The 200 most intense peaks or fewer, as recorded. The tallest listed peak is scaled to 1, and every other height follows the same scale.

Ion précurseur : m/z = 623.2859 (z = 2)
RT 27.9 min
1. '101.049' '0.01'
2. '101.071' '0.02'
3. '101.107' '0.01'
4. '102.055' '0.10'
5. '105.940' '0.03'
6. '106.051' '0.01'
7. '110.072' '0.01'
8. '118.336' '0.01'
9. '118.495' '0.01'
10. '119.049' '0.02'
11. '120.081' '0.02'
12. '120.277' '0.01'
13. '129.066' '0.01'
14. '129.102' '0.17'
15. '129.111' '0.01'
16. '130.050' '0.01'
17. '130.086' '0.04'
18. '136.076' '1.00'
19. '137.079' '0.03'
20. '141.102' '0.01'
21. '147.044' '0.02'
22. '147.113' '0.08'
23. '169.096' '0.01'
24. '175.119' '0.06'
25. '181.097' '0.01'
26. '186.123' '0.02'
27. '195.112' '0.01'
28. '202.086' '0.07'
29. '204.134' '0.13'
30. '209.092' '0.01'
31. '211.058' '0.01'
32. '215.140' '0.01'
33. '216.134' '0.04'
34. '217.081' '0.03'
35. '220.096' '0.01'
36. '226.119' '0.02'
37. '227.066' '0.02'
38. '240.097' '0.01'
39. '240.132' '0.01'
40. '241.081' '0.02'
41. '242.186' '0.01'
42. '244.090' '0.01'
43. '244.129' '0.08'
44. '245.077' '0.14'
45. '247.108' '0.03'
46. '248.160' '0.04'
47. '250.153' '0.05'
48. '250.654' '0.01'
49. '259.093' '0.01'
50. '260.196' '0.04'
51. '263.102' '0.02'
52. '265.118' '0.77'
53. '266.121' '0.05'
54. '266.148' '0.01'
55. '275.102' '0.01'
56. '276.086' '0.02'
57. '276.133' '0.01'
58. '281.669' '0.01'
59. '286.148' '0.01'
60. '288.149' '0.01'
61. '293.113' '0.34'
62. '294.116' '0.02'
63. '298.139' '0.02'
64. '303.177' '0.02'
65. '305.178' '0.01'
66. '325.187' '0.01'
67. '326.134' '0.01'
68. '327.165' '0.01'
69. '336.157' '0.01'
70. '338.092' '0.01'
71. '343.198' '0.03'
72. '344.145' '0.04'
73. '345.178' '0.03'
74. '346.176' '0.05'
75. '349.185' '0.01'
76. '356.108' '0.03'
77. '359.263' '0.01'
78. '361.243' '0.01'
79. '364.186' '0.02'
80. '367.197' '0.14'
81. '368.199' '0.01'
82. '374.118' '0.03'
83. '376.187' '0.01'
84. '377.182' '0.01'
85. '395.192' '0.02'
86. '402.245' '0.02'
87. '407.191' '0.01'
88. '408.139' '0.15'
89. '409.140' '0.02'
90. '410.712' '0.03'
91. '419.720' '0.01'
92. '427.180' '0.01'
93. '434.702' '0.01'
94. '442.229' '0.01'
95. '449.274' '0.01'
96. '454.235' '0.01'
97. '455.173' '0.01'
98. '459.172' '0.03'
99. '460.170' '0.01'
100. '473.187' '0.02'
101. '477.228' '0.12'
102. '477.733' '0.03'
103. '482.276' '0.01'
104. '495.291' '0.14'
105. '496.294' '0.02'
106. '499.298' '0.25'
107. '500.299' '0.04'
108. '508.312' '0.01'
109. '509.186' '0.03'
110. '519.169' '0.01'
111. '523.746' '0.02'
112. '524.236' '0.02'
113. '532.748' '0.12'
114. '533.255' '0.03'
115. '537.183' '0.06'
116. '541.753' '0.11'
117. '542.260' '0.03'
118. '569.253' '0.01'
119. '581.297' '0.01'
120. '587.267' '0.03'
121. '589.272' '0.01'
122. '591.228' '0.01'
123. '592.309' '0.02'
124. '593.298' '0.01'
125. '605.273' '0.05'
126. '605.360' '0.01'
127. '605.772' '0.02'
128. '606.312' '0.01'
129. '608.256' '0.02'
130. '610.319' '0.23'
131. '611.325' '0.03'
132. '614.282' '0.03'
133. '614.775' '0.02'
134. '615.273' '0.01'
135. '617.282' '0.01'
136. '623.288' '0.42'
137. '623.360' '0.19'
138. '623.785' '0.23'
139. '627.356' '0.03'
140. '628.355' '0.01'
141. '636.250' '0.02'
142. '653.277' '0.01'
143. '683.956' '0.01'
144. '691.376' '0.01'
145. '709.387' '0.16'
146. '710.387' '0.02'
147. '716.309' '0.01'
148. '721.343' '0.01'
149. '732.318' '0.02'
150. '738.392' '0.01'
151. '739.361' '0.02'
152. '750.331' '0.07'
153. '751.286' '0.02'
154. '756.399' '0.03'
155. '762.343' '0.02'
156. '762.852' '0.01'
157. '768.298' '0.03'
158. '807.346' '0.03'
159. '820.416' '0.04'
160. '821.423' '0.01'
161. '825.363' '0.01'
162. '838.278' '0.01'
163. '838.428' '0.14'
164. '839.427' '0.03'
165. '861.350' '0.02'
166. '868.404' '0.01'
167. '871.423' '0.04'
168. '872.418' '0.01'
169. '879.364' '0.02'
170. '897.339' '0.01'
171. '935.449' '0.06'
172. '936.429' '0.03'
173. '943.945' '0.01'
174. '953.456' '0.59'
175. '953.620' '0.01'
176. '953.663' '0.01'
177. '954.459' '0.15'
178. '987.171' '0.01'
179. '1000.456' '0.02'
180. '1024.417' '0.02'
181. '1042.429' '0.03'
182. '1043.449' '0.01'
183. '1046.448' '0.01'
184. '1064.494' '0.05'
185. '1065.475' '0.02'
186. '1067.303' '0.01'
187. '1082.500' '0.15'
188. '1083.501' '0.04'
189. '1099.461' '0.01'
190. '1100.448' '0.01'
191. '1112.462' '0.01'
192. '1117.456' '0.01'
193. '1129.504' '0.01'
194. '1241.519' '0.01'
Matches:
1) YEDEVDKYGK - high
Monoisotopic mass: 1244.5561 Da; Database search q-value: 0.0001; Measured neutral mass: 1244.557 Da; Order taken from the database: none
Labelled peaks:
| m/z | ion |
|---|---|
| 136.076 | imm(Y) |
| 265.118 | a(2) |
| 953.456 | y(8) |
| 623.288 | precursor^2 |
| 293.113 | b(2) |
| 610.319 | y(5) |
| 623.785 | precursor^2 isotope |
| 129.102 | y(1)-18 |
| 709.387 | y(6) |
| 1082.500 | y(9) |
| 954.459 | y(8) isotope |
| 408.139 | b(3) |
| 495.291 | y(4) |
| 245.077 | internal ED |
| 367.197 | y(3) |
| 838.428 | y(7) |
| 204.134 | y(2) |
| 532.748 | y(9)-18^2 |
| 477.228 | y(8)^2 |
| 541.753 | y(9)^2 |
| 102.055 | imm(E) |
| 147.113 | y(1) |
| 244.129 | internal DK |
| 537.183 | b(4) |
| 935.449 | y(8)-18 |
| 266.121 | a(2) isotope |
| 1064.494 | y(9)-18 |
| 820.416 | y(7)-18 |
| 130.086 | y(1)-17 |
| 1083.501 | y(9) isotope |
| 344.145 | internal DEV |
| 459.172 | internal DEVD |
| 936.429 | y(8)-17 |
| 542.260 | y(9)^2 isotope |
| 137.079 | imm(Y) isotope |
| 611.325 | y(5) isotope |
| 509.186 | a(4) |
| 614.282 | precursor-18^2 |
| 1042.429 | b(8) |
| 343.198 | internal VDK |
| 217.081 | internal ED-28 |
| 374.118 | internal EDE |
| 839.427 | y(7) isotope |
| 477.733 | y(8)^2 isotope |
| 410.712 | y(7)-18^2 |
| 356.108 | internal EDE-18 |
| 879.364 | b(7) |
| 294.116 | b(2) isotope |
| 710.387 | y(6) isotope |
| 592.309 | y(5)-18 |
| 227.066 | internal ED-18 |
| 409.140 | b(3) isotope |
| 614.775 | precursor-17^2 |
| 1065.475 | y(9)-17 |
| 496.294 | y(4) isotope |
| 608.256 | a(5) |
| 186.123 | y(2)-18 |
| 473.187 | internal EDEV |
| 1024.417 | b(8)-18 |
| 636.250 | b(5) |
| 691.376 | y(6)-18 |
| 368.199 | y(3) isotope |
| 593.298 | y(5)-17 |
| 1099.461 | b(9) |
| 615.273 | precursor-17^2 isotope |
| 349.185 | y(3)-18 |
| 407.191 | internal DKY |
| 326.134 | internal DEV-18 |
| 419.720 | y(7)^2 |
| 821.423 | y(7)-18 isotope |
| 519.169 | b(4)-18 |
| 101.107 | imm(K) |
| 275.102 | b(2)-18 |
Probable second peptide in the scan: SKEPPAEEEDEQPVQR, 3+, precursor 623.29. Ions: y(1) 175.119, b(2) 216.134, y(2) 303.177, b(3) 345.178, y(3) 402.245, b(4) 442.229, y(4) 499.298, y(5) 627.356, b(7) 739.361, y(6) 756.399, b(8) 868.404, y(7) 871.423, y(9) 1129.504, b(11) 1241.519

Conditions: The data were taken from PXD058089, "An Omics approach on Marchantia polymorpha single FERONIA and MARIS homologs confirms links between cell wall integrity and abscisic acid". Sample from Marchantia polymorpha. Recorded for this sample: run type: fraction series; material: thallus with rhizoids; pooled conditions: Tak-1, Tak-2, Mpfer-1, Mpmri-1; extract: strong cation exchange fractionation; fraction: SCX fraction 5. The proteins had been digested by trypsin. Fragment spectra were generated by HCD and measured on Q Exactive Plus.